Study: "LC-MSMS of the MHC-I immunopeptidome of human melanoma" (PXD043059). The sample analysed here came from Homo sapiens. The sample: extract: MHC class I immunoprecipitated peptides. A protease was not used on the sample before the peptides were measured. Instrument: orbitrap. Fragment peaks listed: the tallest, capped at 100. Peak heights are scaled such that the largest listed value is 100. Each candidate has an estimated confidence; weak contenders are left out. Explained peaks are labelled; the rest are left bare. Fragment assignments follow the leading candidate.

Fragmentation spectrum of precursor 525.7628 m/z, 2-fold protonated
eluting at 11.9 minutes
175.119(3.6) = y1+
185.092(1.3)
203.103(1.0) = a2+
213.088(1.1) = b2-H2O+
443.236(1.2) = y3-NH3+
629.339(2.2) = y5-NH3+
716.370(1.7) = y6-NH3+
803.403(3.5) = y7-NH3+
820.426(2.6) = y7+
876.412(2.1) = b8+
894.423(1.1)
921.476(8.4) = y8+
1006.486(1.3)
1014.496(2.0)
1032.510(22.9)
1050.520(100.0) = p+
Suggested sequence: ETSSSVRER
ID confidence: 0.90
Mods: none; Molecular formula: C40H71N15O18; Calculated monoisotopic mass: 1049.5102 Da; Precursor error: +0.9 ppm; Explained intensity: 82%; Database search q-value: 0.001; Protein: Kinectin (KTN1, Q86UP2); Species: Homo sapiens